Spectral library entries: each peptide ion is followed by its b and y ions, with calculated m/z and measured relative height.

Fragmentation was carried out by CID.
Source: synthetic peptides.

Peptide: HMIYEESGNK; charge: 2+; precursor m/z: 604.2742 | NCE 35
261.156 1 y2
269.107 35 b2
318.177 1 y3
382.191 13 b3
402.173 1 b6^2
405.209 12 y4
445.689 1 b7^2
470.225 1 y8^2
474.200 1 b8^2
531.221 3 b9^2
534.252 7 y5
535.745 4 y9^2
545.254 6 b4
663.294 7 y6
674.297 4 b5
803.339 10 b6
826.358 46 y7
890.371 3 b7
939.442 100 y8
947.393 3 b8
1061.436 3 b9
1070.482 30 y9

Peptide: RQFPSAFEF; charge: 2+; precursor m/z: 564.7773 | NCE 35
166.086 9 y1
265.148 1 b4^2
285.167 3 b2
295.129 9 y2
308.664 1 b5^2
417.716 12 b7^2
432.235 25 b3
442.197 11 y3
482.238 100 b8^2
513.234 2 y4
529.288 3 b4
600.266 1 y5
616.320 4 b5
687.357 25 b6
697.319 19 y6
834.426 39 b7
844.388 3 y7
963.468 46 b8
972.446 1 y8

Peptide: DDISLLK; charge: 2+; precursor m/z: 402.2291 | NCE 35
147.113 11 y1
230.660 1 y4^2
231.061 42 b2
260.197 10 y2
287.202 2 y5^2
344.145 18 b3
373.281 8 y3
431.177 3 b4
460.313 80 y4
544.261 3 b5
573.397 100 y5
657.345 11 b6
688.424 1 y6

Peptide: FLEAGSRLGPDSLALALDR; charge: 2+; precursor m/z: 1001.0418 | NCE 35
290.146 1 y2
390.202 1 b3
403.230 1 y3
461.239 1 b4
466.253 1 b9^2
474.267 3 y4
487.269 1 y9^2
518.261 1 b5
564.306 1 y11^2
572.293 1 b11^2
587.351 4 y5
605.293 1 b6
615.809 1 b12^2
620.848 1 y12^2
658.388 5 y6
672.351 2 b13^2
698.899 2 y13^2
707.870 1 b14^2
742.415 1 y14^2
761.394 9 b7
764.412 1 b15^2
770.926 2 y15^2
771.472 3 y7
799.930 1 b16^2
806.444 44 y16^2
856.473 1 b17^2
858.504 100 y8
874.478 4 b8
927.508 3 y18^2
931.500 3 b9
973.531 3 y9
1028.552 1 b10
1070.584 7 y10
1127.605 19 y11
1143.579 91 b11
1230.611 2 b12
1240.690 15 y12
1343.695 3 b13
1396.791 1 y13
1414.733 4 b14
1483.823 1 y14
1527.817 6 b15
1540.844 1 y15
1598.854 4 b16
1611.881 1 y16
1711.938 2 b17
1740.924 1 y17
1826.965 26 b18
1854.008 1 y18